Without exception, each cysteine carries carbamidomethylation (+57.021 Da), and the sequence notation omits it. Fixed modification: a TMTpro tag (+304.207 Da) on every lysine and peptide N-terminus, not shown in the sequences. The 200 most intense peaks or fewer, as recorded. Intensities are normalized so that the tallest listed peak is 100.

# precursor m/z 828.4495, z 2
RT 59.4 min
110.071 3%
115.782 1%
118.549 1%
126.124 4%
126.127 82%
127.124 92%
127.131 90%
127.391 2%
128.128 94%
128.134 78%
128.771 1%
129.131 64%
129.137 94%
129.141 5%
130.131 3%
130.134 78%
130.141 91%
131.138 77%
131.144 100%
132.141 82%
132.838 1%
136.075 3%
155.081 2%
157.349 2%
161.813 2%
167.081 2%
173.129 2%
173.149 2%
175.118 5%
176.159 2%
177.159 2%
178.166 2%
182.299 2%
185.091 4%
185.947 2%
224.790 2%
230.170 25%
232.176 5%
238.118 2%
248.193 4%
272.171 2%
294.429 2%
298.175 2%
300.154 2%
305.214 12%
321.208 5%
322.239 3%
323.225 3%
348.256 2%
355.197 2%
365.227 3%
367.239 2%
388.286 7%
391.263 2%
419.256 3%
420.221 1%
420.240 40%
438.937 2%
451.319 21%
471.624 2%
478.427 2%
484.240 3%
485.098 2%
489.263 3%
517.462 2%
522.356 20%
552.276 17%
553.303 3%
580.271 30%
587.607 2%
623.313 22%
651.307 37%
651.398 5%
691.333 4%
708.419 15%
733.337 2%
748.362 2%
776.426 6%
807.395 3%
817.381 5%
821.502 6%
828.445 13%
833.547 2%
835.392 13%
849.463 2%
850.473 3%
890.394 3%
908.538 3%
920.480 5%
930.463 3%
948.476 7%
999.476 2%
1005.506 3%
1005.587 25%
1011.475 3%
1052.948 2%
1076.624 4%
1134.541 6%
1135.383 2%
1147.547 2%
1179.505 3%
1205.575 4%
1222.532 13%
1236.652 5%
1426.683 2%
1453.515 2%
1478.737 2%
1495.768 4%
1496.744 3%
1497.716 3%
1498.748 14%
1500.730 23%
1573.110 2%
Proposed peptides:
#1 DCAPSLGEAK 99%
Formula: C58[13C]14H120N14[15N]4O23S
Error: -0.1 ppm
Backbone bonds with an ion: 9 of 9
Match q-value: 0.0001
Source protein: Nucleolar protein 1 (Nop2, E9QN31)
Residues: 724-733
Residues whose order the peaks leave open: none
Assignments: tag reporter 126.124, tag reporter 126.127, tag reporter 127.124, tag reporter 127.131, tag reporter 128.128, tag reporter 128.134, tag reporter 129.131, tag reporter 129.137, tag reporter 129.141, tag reporter 130.131, tag reporter 130.134, tag reporter 130.141, tag reporter 131.138, tag reporter 131.144, tag reporter 132.141, int(PS-H2O) 167.081, int(PS) 185.091, int(PSL) 298.175, int(LGE) 300.154, tag ion 305.214, int(PSLG) 355.197, b1 420.240, y1 451.319, int(PSLGE) 484.240, y2 522.356, a2 552.276, b2 580.271, a3 623.313, b3 651.307, y3 651.398, y4 708.419, b4 748.362, a5 807.395, b5-H2O 817.381, y5 821.502, prec(2+) 828.445, b5 835.392, y6 908.538, a6 920.480, b6-H2O 930.463, b6 948.476, b7 1005.506, y7 1005.587, y8 1076.624, b8 1134.541, b9 1205.575, y9 1236.652

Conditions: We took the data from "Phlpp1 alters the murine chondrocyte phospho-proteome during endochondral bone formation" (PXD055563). Derived from Mus musculus. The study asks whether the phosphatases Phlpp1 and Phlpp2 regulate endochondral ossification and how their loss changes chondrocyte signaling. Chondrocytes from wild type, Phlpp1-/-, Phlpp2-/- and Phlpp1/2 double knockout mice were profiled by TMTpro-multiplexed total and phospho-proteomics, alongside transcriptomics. Conditions of this sample: material: chondrocytes; extract: total protein (unenriched); fraction: 10. Enzymatic digestion was performed using trypsin. Instrument used: Orbitrap Fusion Lumos.